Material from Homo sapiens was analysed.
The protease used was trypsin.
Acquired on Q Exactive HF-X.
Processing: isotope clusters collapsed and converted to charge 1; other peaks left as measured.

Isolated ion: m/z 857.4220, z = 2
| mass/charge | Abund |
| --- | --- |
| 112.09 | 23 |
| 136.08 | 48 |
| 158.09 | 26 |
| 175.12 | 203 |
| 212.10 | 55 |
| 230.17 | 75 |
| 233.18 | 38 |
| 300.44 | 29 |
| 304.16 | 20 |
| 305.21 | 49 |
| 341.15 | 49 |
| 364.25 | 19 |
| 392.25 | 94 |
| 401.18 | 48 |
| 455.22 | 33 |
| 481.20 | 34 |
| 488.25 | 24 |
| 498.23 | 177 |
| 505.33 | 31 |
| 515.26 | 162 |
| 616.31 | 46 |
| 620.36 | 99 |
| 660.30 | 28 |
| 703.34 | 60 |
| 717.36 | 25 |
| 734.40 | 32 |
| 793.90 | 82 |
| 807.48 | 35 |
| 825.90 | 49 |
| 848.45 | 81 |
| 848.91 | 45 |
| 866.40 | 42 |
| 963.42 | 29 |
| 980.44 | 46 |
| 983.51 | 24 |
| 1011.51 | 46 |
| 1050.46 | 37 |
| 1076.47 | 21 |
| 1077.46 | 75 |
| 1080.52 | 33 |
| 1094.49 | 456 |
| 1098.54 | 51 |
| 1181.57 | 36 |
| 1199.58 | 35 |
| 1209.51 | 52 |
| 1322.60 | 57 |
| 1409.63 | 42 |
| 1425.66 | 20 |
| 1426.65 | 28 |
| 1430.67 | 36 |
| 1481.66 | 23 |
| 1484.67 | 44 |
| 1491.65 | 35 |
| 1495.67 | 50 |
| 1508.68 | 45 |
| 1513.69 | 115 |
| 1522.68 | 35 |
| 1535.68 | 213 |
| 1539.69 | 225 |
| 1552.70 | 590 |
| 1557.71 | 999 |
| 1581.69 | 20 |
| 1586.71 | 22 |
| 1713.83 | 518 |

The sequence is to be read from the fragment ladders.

A precursor at m/z 857.4220 with charge 2+ means a neutral mass of 1712.829 Da.

The y ladder begins at 19.018 (water plus a proton) and is read from the C-terminus:
y1 175.12: +156.10 = R
y2 304.16: +129.04 = E
y4 515.26: +211.10 = possibly N + P
y5 616.31: +101.05 = T
y6 703.34: +87.03 = S
y7 866.40: +163.06 = Y
y8 980.44: +114.04 = N
y9 1094.49: +114.05 = N
y10 1209.51: +115.02 = D
y11 1322.60: +113.09 = L/I
Delta mass, final y ion to intact peptide (MH+): 391.24 = S with the terminal +304.21

b series, N-terminal end first, starting from the mass of a proton (1.007):
b1 392.25: +391.24 = S with the terminal +304.21
b2 505.33: +113.08 = L/I
b3 620.36: +115.03 = D
b4 734.40: +114.04 = N
b5 848.45: +114.05 = N
b6 1011.51: +163.06 = Y
b7 1098.54: +87.03 = S
b8 1199.58: +101.04 = T

From these steps alone: [+304.2071]-SLDNNYST<211.10>ER. Mass does not tell L from I, so L stands for either.

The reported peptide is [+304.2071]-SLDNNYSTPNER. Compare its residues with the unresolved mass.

PN accounts for the 211.10 gap (calc. 211.096).
Calculated mass 1712.829 Da; observed 1712.829 Da.

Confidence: very strong
Fragment annotation: [(175.12, "y(1)"), (304.16, "y(2)"), (515.26, "y(4)"), (616.31, "y(5)"), (703.34, "y(6)"), (866.40, "y(7)"), (980.44, "y(8)"), (1094.49, "y(9)"), (1209.51, "y(10)"), (1322.60, "y(11)"), (392.25, "b(1)"), (505.33, "b(2)"), (620.36, "b(3)"), (734.40, "b(4)"), (848.45, "b(5)"), (1011.51, "b(6)"), (1098.54, "b(7)"), (1199.58, "b(8)"), (158.09, "y(1)-NH3"), (401.18, "y(3)-NH3"), (498.23, "y(4)-NH3"), (963.42, "y(8)-NH3"), (1076.47, "y(9)-H2O"), (1077.46, "y(9)-NH3"), (1080.52, "b(7)-H2O"), (1181.57, "b(8)-H2O"), (364.25, "a(1)"), (983.51, "a(6)"), (848.91, "prec-NH3++"), (1713.83, "prec"), (341.15, "int(PNE)"), (112.09, "imm(R-NH3)"), (136.08, "imm(Y)"), (305.21, "cleaved tag")]